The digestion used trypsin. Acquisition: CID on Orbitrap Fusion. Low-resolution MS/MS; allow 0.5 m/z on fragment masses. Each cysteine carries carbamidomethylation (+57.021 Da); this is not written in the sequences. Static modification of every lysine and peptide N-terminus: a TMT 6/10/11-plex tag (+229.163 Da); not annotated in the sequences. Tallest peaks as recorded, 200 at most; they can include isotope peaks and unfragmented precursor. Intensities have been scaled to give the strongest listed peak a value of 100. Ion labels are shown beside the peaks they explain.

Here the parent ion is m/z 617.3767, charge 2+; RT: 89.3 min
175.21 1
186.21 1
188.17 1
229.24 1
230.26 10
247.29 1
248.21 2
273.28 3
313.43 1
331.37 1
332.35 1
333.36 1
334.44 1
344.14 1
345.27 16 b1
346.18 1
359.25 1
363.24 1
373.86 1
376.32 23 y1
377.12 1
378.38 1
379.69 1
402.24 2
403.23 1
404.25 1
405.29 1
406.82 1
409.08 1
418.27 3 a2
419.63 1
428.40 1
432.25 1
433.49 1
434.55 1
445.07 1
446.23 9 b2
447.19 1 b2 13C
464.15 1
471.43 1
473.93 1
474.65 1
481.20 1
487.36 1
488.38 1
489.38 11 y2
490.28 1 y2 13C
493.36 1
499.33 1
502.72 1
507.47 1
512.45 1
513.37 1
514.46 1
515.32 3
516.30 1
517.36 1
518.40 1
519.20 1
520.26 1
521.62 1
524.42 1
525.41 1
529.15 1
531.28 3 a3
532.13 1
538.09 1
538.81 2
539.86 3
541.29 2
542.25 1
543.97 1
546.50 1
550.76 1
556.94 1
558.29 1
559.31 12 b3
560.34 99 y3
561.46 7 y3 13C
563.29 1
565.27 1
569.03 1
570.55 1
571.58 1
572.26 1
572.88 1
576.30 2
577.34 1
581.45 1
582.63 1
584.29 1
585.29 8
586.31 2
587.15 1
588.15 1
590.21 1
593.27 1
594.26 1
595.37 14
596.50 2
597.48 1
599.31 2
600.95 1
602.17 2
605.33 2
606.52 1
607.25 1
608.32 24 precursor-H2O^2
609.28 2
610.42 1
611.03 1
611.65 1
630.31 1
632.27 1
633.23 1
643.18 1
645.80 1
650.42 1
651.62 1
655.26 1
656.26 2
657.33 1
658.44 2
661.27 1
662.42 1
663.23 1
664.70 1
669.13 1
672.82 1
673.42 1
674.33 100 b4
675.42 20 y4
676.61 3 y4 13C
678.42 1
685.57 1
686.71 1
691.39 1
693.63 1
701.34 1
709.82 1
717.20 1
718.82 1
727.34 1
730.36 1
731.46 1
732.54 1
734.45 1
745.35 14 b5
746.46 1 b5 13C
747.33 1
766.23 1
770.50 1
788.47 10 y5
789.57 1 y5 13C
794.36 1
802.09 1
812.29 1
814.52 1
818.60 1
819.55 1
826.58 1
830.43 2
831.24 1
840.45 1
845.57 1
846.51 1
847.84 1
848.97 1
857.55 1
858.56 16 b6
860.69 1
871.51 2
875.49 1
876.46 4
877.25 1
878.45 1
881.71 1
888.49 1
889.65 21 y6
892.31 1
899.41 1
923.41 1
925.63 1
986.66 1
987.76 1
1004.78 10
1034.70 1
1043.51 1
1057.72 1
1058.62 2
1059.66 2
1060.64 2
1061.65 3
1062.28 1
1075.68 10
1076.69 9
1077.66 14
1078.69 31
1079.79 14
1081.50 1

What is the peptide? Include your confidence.
  DTLDALK: high

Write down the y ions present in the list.
y1, y2, y3, y4, y5 and y6.

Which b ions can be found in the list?
b1, b2, b3, b4, b5 and b6.

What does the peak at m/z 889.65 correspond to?
The annotation at m/z 889.65 is y6, which stands for the last 6 residues (TLDALK), charge 1+.

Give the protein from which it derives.
Succinate-semialdehyde dehydrogenase, mitochondrial (PAPYR_1330, A0ABQ8UZC9), residues 175 to 181 (shared; other genes: 2).